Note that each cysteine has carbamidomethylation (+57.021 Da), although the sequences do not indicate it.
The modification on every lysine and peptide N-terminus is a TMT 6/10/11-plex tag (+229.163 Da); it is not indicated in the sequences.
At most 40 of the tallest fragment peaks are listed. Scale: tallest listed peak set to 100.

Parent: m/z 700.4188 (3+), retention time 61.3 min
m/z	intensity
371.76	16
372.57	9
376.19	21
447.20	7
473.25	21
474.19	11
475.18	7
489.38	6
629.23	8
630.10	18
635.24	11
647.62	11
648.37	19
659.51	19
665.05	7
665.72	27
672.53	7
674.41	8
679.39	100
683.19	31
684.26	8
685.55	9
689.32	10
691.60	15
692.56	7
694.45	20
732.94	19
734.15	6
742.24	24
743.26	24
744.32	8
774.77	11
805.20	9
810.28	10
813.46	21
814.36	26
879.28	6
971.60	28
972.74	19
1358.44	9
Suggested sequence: LSLRQPGLAEAVCVK (probable)
Mods: only the fixed ones
Chemical formula: C87[13C]8H165N23[15N]2O25S
Calculated mass: 2098.2338 Da
Mass error: +0.4 ppm
Matched intensity: 21%
Backbone bonds with an ion: 5 of 14
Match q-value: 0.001
Protein match: Rho family-interacting cell polarization regulator 1 (Ripor1, Q68FE6)
Location: 1004-1018
Protein's organism: Mus musculus
Observed mass: 2098.235 Da
Order not shown by the fragments: S2-E10, C13-V14
Fragment ions:
| m/z | ion |
|---|---|
| 376.19 | y1 |
| 635.24 | y3 |
| 879.28 | y14 2+ |
| 648.37 | b10 2+ |
| 683.19 | b11 2+ |
| 732.94 | b12 2+ |
| 674.41 | b11-H2O 2+ |
| 694.45 | precursor-H2O 3+ |

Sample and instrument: The biological material was derived from Mus musculus. The sample was digested using trypsin. Fragmented by CID. Fragment m/z values are accurate only to about 0.5.